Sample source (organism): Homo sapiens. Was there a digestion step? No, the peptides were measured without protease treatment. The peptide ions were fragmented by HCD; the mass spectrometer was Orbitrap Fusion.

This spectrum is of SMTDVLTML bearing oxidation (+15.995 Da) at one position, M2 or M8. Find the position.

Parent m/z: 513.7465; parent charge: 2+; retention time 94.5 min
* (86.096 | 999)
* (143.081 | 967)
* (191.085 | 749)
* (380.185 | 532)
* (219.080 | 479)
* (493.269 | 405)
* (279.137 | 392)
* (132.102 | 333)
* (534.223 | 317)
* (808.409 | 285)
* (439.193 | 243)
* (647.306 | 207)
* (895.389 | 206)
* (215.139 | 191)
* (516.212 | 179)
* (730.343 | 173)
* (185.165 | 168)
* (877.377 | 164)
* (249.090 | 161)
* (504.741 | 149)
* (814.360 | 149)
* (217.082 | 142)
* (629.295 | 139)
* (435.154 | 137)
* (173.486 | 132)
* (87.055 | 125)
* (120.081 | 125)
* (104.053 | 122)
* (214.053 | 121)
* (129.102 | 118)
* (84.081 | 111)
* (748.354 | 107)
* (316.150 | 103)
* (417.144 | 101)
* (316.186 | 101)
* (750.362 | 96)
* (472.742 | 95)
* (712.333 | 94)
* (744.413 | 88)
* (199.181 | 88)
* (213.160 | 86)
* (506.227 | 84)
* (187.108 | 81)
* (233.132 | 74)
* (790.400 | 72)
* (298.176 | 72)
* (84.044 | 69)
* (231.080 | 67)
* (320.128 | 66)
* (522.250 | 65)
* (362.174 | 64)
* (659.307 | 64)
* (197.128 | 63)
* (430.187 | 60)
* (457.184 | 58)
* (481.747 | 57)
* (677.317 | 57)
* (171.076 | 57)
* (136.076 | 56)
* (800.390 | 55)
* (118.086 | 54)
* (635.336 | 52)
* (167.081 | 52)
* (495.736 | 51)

ion(s): b2 at 219.080, y3 at 380.185 and y4 at 493.269 | fits: M8 | does not fit: M2. It sits on M8: SMTDVLTM(ox)L.

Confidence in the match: near certain
Assigned peaks: L/I immonium = 86.096 | a2 = 191.085 | y3 = 380.185 | b2 = 219.080 | y4 = 493.269 | y2 = 279.137 | y1 = 132.102 | b5 = 534.223 | y7 = 808.409 | b6 = 647.306 | b8 = 895.389 | y2-CH4SO = 215.139 | b5-H2O = 516.212 | b7-H2O = 730.343 | internal VL-CO = 185.165 | b8-H2O = 877.377 | internal TM(ox) = 249.090 | prec-H2O 2+ = 504.741 | internal TD = 217.082 | b6-H2O = 629.295 | b4 = 435.154 | M immonium = 104.053 | b7 = 748.354 | internal TDV = 316.150 | b4-H2O = 417.144 | y3-CH4SO = 316.186 | y7-CH4SO = 744.413 | internal VL = 213.160 | a5 = 506.227 | y7-H2O = 790.400 | internal TM(ox)-H2O = 231.080 | b3 = 320.128 | y3-H2O = 362.174 | prec-CH4SO 2+ = 481.747